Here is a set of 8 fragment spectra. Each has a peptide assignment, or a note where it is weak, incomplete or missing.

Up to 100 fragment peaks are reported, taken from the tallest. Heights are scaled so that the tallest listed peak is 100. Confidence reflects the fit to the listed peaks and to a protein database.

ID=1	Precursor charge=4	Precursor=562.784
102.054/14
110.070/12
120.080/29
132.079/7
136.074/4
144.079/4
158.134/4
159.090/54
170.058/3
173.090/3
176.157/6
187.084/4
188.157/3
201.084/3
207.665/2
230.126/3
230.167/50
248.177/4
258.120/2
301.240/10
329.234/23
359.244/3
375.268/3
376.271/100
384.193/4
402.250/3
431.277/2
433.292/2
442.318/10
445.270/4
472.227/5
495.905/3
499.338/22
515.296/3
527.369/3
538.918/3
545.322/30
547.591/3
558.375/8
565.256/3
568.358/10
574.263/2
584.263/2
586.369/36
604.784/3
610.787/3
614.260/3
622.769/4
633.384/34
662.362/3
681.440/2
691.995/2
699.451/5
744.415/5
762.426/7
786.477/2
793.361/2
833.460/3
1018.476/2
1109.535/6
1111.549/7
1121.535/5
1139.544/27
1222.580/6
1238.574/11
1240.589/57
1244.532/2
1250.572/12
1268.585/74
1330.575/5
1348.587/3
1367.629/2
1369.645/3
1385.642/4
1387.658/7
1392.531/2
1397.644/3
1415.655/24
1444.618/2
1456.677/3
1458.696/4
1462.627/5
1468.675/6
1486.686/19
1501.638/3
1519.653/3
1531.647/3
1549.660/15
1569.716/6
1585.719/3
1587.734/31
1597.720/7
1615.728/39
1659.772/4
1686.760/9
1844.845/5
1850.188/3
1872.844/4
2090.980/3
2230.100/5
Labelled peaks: 102.054 -> immonium E; 120.080 -> immonium F; 159.090 -> immonium W; 173.090 -> AE-28 internal; 201.084 -> AE internal; 230.126 -> AW-28 internal; 230.167 -> whole tag; 258.120 -> AW internal; 301.240 -> a1; 329.234 -> b1; 359.244 -> y1-17; 376.271 -> y1; 442.318 -> b2; 499.338 -> b3; 545.322 -> y2-17; 558.375 -> a4; 565.256 -> y7-18^2; 568.358 -> b4-18; 574.263 -> y7^2; 586.369 -> b4; 622.769 -> y8-17^2; 633.384 -> y3; 681.440 -> b5-18; 699.451 -> b5; 744.415 -> y4-18; 762.426 -> y4; 786.477 -> b6; 833.460 -> y5; 1240.589 -> a10; 1244.532 -> y8-17; 1250.572 -> b10-18; 1268.585 -> b10; 1330.575 -> y9-18; 1348.587 -> y9; 1387.658 -> a11; 1397.644 -> b11-18; 1415.655 -> b11; 1444.618 -> y10-18; 1458.696 -> a12; 1462.627 -> y10; 1468.675 -> b12-18; 1486.686 -> b12; 1531.647 -> y11-18; 1549.660 -> y11; 1587.734 -> a13; 1597.720 -> b13-18; 1615.728 -> b13; 1686.760 -> b14; 1844.845 -> a15; 1872.844 -> b15
Match: (+229.16)-VIGSLSNSNEFAEAWK(+229.16) with a calcium ion in place of two protons (+37.947 Da) (unlocalised)
Estimated confidence: 90%

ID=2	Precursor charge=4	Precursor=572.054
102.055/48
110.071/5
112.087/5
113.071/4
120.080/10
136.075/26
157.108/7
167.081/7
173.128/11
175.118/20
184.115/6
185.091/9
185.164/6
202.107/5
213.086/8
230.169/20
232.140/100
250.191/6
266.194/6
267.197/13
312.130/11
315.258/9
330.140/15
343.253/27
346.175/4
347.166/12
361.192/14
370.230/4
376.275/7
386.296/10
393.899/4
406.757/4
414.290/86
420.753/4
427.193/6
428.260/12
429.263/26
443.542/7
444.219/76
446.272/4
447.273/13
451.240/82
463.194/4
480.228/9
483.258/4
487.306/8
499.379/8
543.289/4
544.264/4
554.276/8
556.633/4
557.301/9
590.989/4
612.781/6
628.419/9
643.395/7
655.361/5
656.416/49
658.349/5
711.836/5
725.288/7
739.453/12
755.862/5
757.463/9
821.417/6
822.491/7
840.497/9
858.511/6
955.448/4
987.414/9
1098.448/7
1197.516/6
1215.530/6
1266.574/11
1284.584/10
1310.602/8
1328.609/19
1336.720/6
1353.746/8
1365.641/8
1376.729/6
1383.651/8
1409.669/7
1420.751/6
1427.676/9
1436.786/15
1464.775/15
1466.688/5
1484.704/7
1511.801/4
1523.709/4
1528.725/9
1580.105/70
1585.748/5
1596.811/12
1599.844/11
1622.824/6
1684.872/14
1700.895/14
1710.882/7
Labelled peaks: 102.055 -> immonium E; 112.087 -> immonium R-17; 136.075 -> immonium Y; 157.108 -> y1-18; 175.118 -> y1; 185.091 -> PD-28 internal; 213.086 -> PD internal; 230.169 -> whole tag; 232.140 -> y2; 315.258 -> a1; 330.140 -> y3-17; 343.253 -> b1; 347.166 -> y3; 386.296 -> a2; 414.290 -> b2; 427.193 -> y4-17; 444.219 -> y4; 499.379 -> a3; 557.301 -> y5; 628.419 -> a4; 656.416 -> b4; 658.349 -> y6; 739.453 -> b5-18; 755.862 -> y13-18^2; 757.463 -> b5; 821.417 -> y7; 840.497 -> b6-18; 858.511 -> b6; 1098.448 -> y9-18; 1197.516 -> y10-18; 1215.530 -> y10; 1310.602 -> y11-18; 1328.609 -> y11; 1336.720 -> b10; 1409.669 -> y12-18; 1427.676 -> y12; 1436.786 -> a11; 1464.775 -> b11; 1528.725 -> y13; 1710.882 -> b13-18
Match: (+229.16)-LALETTVLVEQYTLPDGR with a potassium ion in place of a proton (+37.956 Da); the site is not settled
Estimated confidence: 90%
Organism: Nematostella vectensis

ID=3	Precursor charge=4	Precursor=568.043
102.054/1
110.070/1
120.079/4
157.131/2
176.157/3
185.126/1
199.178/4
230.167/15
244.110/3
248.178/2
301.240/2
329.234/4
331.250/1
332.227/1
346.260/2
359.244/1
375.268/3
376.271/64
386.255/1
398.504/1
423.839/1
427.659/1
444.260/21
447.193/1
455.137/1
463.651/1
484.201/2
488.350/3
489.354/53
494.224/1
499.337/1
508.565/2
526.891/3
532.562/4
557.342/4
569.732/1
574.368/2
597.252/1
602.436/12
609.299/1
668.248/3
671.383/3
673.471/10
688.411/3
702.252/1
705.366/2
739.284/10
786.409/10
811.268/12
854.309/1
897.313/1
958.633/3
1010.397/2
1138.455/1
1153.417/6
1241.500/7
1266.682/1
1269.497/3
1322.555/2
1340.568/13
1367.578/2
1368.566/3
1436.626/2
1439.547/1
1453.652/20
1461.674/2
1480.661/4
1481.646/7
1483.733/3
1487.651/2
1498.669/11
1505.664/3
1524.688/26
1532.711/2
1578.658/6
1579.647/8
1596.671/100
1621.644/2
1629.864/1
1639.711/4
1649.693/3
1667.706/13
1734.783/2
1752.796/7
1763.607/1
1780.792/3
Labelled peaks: no assignments
Match: none found

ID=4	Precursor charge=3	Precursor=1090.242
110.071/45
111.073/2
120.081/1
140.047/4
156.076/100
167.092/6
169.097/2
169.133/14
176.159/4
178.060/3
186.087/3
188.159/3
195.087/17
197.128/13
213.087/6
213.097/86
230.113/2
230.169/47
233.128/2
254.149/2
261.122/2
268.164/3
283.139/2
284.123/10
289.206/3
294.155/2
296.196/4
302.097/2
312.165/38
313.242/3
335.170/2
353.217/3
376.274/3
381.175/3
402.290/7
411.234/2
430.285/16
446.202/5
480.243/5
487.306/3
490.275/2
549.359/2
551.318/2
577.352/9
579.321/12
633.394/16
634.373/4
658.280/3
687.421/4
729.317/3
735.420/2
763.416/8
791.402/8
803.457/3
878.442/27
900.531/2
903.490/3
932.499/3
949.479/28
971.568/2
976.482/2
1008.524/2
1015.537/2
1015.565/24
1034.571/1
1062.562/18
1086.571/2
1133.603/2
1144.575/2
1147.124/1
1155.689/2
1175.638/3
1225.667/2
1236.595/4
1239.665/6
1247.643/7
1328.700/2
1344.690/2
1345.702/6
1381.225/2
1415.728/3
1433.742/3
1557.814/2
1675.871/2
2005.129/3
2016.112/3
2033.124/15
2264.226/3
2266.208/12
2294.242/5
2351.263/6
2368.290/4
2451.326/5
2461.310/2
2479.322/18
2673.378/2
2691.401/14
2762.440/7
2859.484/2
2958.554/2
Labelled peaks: 110.071 -> immonium H; 111.073 -> immonium H+i; 120.081 -> immonium F; 156.076 -> y1; 169.097 -> AP internal; 169.133 -> PV-28 internal; 186.087 -> AN internal; 195.087 -> y2-18; 197.128 -> PV internal; 213.087 -> PD internal; 213.097 -> y2; 230.169 -> whole tag; 233.128 -> PY-28 internal; 261.122 -> PY internal; 268.164 -> APV internal; 283.139 -> GQP internal; 284.123 -> PDA internal; 289.206 -> a1; 294.155 -> y3-18; 296.196 -> PVV internal; 302.097 -> GED internal; 312.165 -> y3; 353.217 -> PVVG internal; 381.175 -> PDAP internal; 402.290 -> a2; 411.234 -> y4; 430.285 -> b2; 446.202 -> PYGQ internal; 480.243 -> PDAPV internal; 487.306 -> EK(+229.16) internal; 549.359 -> a3; 577.352 -> b3; 579.321 -> y6; 634.373 -> b4; 658.280 -> PYGQPD internal; 687.421 -> SIEK(+229.16) internal; 735.420 -> a5; 763.416 -> b5; 791.402 -> y8; 878.442 -> b6; 949.479 -> b7; 976.482 -> y10; 1034.571 -> a8; 1062.562 -> b8; 1133.603 -> b9; 1147.124 -> b17^2; 1175.638 -> b18^2; 1236.595 -> y12; 1239.665 -> b19^2; 1247.643 -> b10; 1328.700 -> b11-18; 1345.702 -> b21^2; 1381.225 -> b22^2; 1415.728 -> b12-18; 1433.742 -> b12; 1675.871 -> b14; 2005.129 -> a15; 2016.112 -> b15-17; 2033.124 -> b15; 2461.310 -> b19-17; 2673.378 -> b21-17
Match: (+229.16)-SIFGEDALANVSIEK(+229.16)PYGQPDAPVVGH
Estimated confidence: 99%
Formula: C142[13C]8H232N34[15N]2O45
Bonds covered: 21 of 26
Residues the ladder does not order: S1-I2, V11-S12, I13-E14, P16-Y17, P20-D21

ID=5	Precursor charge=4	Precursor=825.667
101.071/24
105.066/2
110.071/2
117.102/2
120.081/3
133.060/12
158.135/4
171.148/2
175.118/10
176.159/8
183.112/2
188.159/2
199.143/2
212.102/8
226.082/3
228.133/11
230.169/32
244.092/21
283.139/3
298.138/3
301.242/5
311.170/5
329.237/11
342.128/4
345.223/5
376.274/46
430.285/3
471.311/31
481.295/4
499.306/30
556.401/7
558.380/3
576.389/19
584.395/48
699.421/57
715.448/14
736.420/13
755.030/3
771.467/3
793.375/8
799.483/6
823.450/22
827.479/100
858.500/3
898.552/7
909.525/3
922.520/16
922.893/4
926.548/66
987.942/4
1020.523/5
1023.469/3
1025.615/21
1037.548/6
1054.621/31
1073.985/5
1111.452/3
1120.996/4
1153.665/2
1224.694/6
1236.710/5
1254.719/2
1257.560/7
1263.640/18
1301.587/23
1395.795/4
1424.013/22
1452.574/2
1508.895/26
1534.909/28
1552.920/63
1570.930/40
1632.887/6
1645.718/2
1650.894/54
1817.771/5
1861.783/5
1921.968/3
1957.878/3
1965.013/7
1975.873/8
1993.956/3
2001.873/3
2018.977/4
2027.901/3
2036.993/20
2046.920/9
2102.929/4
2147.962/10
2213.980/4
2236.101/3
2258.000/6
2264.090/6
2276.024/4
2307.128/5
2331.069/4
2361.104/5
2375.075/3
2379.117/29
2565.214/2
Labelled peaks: 101.071 -> immonium Q; 171.148 -> VV-28 internal; 199.143 -> VV internal; 228.133 -> QV internal; 230.169 -> whole tag; 244.092 -> DQ internal; 342.128 -> PED internal; 376.274 -> y1; 471.311 -> b2; 556.401 -> a3; 558.380 -> y3-18; 576.389 -> y3; 584.395 -> b3; 699.421 -> b4; 736.420 -> y4; 799.483 -> a5; 823.450 -> y5; 827.479 -> b5; 898.552 -> a6; 909.525 -> b6-17; 922.520 -> y6; 922.893 -> y14-17^2; 926.548 -> b6; 987.942 -> y15^2; 1020.523 -> y7-17; 1023.469 -> y16^2; 1025.615 -> b7; 1037.548 -> y7; 1073.985 -> y17^2; 1153.665 -> b8; 1236.710 -> b9-18; 1254.719 -> b9; 1263.640 -> y9; 1645.718 -> y12; 2018.977 -> b16-18; 2027.901 -> y16-18; 2036.993 -> b16; 2258.000 -> y18-17; 2361.104 -> b19-17
Match: (+229.16)-QLIDQVVQTALSETQDPEDVSC(+57.02)TVK(+229.16) with a potassium ion in place of a proton (+37.956 Da); the site is not settled
Estimated confidence: 90%
Organism: Nematostella vectensis

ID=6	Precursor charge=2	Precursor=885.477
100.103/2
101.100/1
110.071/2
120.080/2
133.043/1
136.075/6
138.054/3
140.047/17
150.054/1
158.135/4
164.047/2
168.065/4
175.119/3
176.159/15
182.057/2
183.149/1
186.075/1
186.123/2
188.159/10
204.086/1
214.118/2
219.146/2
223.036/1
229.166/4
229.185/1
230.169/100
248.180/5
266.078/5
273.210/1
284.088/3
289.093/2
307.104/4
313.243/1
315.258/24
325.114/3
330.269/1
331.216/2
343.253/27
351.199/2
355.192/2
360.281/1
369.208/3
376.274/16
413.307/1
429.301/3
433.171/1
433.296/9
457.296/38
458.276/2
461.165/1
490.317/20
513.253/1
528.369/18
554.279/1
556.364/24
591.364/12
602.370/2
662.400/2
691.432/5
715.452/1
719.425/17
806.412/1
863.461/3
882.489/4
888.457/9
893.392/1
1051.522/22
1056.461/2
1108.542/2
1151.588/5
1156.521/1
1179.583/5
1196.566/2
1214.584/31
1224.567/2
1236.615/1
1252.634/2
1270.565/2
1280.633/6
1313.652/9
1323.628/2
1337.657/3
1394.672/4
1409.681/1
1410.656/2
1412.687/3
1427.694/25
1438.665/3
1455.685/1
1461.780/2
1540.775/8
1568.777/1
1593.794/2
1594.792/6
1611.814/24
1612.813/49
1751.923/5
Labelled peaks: 136.075 -> immonium Y; 186.123 -> NV-28 internal; 214.118 -> NV internal; 230.169 -> whole tag; 315.258 -> a1; 343.253 -> b1; 376.274 -> y1; 429.301 -> a2; 433.296 -> y2; 457.296 -> b2; 461.165 -> YN(-17.03)EA internal; 490.317 -> y3; 528.369 -> a3; 556.364 -> b3; 591.364 -> y4; 662.400 -> y5; 691.432 -> a4; 719.425 -> b4; 882.489 -> b5; 888.457 -> y7; 1051.522 -> y8; 1108.542 -> b7; 1151.588 -> a8; 1179.583 -> b8; 1196.566 -> y9-18; 1214.584 -> y9; 1252.634 -> a9; 1280.633 -> b9; 1313.652 -> y10; 1337.657 -> b10; 1394.672 -> b11; 1409.681 -> y11-18; 1410.656 -> y11-17; 1427.694 -> y11
Match: (+229.16)-INVYYN(-17.03)EATGGK(+229.16)
Estimated confidence: 75%

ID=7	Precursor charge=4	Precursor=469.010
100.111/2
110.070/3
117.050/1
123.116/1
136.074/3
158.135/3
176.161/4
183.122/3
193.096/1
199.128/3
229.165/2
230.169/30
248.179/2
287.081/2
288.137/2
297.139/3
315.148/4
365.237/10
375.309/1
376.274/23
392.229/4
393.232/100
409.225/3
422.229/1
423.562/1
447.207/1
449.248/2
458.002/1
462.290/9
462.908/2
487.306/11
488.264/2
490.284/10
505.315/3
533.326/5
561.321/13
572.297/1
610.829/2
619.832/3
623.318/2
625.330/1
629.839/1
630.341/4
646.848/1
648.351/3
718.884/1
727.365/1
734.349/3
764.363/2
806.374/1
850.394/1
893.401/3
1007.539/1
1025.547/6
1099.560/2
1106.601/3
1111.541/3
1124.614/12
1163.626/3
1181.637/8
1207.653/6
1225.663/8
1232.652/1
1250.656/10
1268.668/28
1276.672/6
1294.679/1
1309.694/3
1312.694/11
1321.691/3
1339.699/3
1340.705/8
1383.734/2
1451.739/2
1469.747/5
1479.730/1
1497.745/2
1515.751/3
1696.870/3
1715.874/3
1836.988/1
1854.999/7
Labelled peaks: 136.074 -> immonium Y; 230.169 -> whole tag; 365.237 -> a1; 376.274 -> y1; 393.232 -> b1; 449.248 -> y6^2; 462.290 -> a2; 490.284 -> b2; 533.326 -> a3; 561.321 -> b3; 630.341 -> b4-18; 648.351 -> b4; 1007.539 -> y7-18; 1025.547 -> y7; 1106.601 -> y8-18; 1124.614 -> y8; 1207.653 -> y9-18; 1225.663 -> y9; 1294.679 -> y10-18; 1312.694 -> y10; 1383.734 -> y11; 1469.747 -> a12; 1479.730 -> b12-18; 1497.745 -> b12
Match: (+229.16)-YPASTVQILGAEK(+229.16) with a potassium ion in place of a proton (+37.956 Da) (unlocalised)
Estimated confidence: 90%
Organism: Nematostella vectensis

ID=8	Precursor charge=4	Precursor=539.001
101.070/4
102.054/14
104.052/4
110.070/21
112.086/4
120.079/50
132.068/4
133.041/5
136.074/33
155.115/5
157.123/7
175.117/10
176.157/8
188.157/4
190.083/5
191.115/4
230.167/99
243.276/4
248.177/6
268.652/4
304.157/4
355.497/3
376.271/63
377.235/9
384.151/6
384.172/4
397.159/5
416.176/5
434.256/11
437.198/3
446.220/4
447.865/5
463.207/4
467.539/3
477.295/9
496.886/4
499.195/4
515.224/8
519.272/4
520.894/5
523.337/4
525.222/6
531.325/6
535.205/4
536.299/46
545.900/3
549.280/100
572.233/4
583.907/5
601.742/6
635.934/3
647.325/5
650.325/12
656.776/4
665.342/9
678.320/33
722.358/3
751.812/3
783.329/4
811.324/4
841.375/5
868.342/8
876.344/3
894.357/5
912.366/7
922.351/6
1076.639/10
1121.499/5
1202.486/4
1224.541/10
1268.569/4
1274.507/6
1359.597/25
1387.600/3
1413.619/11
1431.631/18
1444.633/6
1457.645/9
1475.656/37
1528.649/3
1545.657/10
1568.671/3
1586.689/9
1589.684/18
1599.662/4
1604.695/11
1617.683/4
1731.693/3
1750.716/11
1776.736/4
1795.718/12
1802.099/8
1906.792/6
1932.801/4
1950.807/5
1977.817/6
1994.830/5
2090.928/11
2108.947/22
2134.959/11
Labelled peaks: no assignments
Match: no reliable match

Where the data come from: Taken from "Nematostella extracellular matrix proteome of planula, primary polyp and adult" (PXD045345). The sample comes from Nematostella vectensis. The enzyme used for digestion was trypsin. Instrument: Q Exactive.